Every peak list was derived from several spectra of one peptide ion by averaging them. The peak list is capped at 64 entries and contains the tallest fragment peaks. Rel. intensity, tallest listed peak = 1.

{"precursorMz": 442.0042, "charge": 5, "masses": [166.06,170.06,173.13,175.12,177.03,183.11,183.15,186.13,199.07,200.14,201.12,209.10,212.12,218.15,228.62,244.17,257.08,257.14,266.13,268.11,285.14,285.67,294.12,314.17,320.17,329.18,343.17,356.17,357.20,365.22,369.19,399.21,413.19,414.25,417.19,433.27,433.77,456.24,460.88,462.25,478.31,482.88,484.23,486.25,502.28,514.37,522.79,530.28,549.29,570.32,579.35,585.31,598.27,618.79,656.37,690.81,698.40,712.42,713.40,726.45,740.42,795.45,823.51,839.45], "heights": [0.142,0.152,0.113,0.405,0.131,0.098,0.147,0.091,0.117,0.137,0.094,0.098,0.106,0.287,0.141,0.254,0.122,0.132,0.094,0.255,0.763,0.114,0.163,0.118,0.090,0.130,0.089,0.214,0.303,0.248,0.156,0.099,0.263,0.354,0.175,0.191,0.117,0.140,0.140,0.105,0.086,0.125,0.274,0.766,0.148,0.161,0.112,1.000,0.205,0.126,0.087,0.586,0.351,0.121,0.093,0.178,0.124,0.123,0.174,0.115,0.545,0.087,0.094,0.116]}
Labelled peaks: y2 218.15; y3 365.22; y3^2 183.11; y4 478.31; y5 579.35; y9^2 522.79; b2 285.14; b3 356.17; b4 413.19; b5 484.23; b6 598.27; y2-18 200.14; y2-17 201.12; y6-18 698.40; a2 257.14; a5 456.24; int(HAG) 266.13
Proposed peptide: FHAGANVGC[Glutathione]GRDHTLFAK
Reliability: near certain, 99%
Modifications: glutathionylation on C9
Calculated mass: 2204.9844 Da
Intensity explained: 27%
Taxon: Escherichia coli
Residues whose order the peaks leave open: F1-H2, V7-C9, G10-H13, A17-K18

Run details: Species sampled: Escherichia coli. Spectra were acquired by HCD fragmentation.